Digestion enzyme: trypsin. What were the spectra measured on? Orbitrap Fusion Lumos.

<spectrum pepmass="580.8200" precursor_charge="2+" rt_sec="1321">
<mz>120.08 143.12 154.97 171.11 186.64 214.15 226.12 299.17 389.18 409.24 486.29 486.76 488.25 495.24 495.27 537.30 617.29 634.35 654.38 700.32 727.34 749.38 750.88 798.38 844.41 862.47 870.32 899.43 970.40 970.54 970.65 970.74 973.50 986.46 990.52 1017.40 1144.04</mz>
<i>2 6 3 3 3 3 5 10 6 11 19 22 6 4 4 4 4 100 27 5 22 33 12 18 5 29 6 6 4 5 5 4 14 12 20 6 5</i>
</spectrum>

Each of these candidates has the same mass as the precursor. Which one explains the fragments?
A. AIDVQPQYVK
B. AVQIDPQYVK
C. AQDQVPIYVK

(B)
Matched b and y ion counts: 3 for A, 8 for B and 1 for C.

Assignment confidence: firm
Fragment ions: a2 143.12, b2 171.11, PQ internal 226.12, b3 299.17, PQY internal 389.18, y3 409.24, y8-H2O++ 486.76, PQYV internal 488.25, y4 537.30, y5 634.35, y6 749.38, y7 862.47, y8-NH3 973.50, y8 990.52